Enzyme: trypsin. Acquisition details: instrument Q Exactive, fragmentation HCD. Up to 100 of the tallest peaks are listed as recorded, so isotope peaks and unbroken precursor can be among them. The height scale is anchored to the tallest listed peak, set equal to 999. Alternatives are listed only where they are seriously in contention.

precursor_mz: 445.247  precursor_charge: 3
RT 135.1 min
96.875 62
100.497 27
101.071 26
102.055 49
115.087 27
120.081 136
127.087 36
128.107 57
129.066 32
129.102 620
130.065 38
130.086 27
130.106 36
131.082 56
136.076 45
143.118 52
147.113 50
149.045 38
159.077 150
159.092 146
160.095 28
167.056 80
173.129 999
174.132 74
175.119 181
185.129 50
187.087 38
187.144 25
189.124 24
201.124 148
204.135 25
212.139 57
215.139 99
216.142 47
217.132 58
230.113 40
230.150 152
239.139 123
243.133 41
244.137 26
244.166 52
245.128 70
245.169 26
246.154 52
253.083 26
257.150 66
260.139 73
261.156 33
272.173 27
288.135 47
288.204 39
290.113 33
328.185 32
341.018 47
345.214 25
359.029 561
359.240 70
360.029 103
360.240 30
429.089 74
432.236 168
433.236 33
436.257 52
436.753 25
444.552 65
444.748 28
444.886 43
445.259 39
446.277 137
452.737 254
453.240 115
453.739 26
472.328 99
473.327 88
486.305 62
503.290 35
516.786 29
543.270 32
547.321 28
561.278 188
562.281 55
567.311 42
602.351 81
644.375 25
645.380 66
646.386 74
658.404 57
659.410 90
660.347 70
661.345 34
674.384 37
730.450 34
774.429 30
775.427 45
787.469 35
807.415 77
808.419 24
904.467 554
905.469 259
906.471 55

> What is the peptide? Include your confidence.
SITKPFVEWAR
Assignment confidence: 99%

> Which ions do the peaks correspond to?
y1 (175.119), y2 (246.154), y3 (432.236), y4 (561.278), y5 (660.347), y6 (807.415), y7 (904.467), y7++ (452.737), y8++ (516.786), y9++ (567.311), b2 (201.124), b6 (674.384), y4-H2O (543.270), a2 (173.129), int(IT-CO) (187.144), int(TK-H2O) (212.139), int(IT) (215.139), int(PF-CO) (217.132), int(TK) (230.150), int(PF) (245.128), imm(E) (102.055), imm(F) (120.081), imm(W) (159.092), imm(W) isotope (160.095), a2 isotope (174.132), y3 isotope (433.236), y7++ isotope (453.240), y7++ 2nd isotope (453.739), y4 isotope (562.281), y5 isotope (661.345), y6 isotope (808.419), y7 isotope (905.469), y7 2nd isotope (906.471)

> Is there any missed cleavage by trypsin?
No missed sites.

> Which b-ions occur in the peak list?
b2 and b6.

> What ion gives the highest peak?
The ion observed at m/z 173.129 is a2. It represents the first 2 residues (SI), charge 1+, minus CO.